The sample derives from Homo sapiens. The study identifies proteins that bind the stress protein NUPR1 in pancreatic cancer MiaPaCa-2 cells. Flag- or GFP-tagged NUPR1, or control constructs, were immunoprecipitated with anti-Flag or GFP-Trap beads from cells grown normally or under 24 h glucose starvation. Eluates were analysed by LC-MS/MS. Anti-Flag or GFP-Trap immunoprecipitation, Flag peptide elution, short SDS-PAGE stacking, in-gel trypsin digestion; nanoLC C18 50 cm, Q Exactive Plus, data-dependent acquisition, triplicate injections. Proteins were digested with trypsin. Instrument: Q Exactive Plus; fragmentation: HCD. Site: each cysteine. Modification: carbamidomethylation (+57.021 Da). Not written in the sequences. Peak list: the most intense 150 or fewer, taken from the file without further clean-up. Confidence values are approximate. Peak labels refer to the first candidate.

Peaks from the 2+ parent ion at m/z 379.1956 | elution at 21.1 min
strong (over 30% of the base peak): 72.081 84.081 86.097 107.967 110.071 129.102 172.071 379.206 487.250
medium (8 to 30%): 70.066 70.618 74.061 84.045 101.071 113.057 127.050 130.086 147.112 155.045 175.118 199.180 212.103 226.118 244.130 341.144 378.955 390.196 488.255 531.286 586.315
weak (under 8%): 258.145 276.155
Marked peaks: y1 +K 147.112, y2 +E 276.155, y3 +N 390.196, y4 +P 487.250, y4²⁺ 244.130, y5 +V 586.315, b2 +GN 172.071, y1-H2O 129.102, y1-NH3 130.086, y2-H2O 258.145, b2-NH3 155.045, int. PN 212.103, int. PNE 341.144, imm. P 70.066, imm. V 72.081, imm. E-H2O 84.045, imm. K-NH3 84.081, y4 iso1 488.255
Best candidate: GNVPNEK
How sure: confident
PTMs: none
Formula: C31H52N10O12
Theoretical neutral mass: 756.3766 Da
Protein match: Protein ITPRID2 (ITPRID2, P28290)
Location: 71-77
Neutral mass: 756.377 Da